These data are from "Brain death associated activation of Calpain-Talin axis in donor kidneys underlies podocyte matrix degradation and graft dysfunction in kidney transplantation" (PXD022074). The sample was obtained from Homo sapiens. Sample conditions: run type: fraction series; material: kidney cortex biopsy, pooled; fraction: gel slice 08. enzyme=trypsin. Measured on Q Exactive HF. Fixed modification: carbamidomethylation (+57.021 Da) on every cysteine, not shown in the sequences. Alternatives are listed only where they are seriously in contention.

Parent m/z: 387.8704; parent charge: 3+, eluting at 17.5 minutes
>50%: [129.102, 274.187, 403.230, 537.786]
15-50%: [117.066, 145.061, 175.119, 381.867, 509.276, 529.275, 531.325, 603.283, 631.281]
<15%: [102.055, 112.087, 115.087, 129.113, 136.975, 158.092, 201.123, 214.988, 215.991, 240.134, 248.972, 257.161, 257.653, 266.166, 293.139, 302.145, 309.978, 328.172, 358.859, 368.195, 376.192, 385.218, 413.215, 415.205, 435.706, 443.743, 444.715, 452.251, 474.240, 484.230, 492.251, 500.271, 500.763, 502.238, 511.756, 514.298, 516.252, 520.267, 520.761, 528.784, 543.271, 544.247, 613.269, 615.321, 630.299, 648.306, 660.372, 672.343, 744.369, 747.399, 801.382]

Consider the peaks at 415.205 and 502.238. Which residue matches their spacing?
The spacing of 87.033 matches serine (S), whose residue mass is 87.032.

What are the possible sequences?
SGNRSEKEVR (confidence 99%)

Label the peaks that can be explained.
102.055 -> immonium E | 112.087 -> immonium R-NH3 | 117.066 -> a_2 | 129.113 -> immonium R | 145.061 -> b_2 | 158.092 -> y_1-NH3 | 175.119 -> y_1 | 257.161 -> y_2-NH3 | 257.653 -> y_4-NH3++ | 266.166 -> y_4++ | 274.187 -> y_2 | 328.172 -> internal GNR | 358.859 -> y_9+++ | 381.867 -> prec-H2O+++ | 385.218 -> y_3-H2O | 403.230 -> y_3 | 415.205 -> b_4 | 435.706 -> b_8-H2O++ | 443.743 -> y_7-NH3++ | 444.715 -> b_8++ | 452.251 -> y_7++ | 474.240 -> a_5 | 484.230 -> b_5-H2O | 500.271 -> y_8-H2O++ | 500.763 -> y_8-NH3++ | 502.238 -> b_5 | 509.276 -> y_8++ | 514.298 -> y_4-NH3 | 528.784 -> y_9-H2O++ | 529.275 -> y_9-NH3++ | 531.325 -> y_4 | 537.786 -> y_9++ | 603.283 -> a_6 | 613.269 -> b_6-H2O | 631.281 -> b_6 | 660.372 -> y_5 | 747.399 -> y_6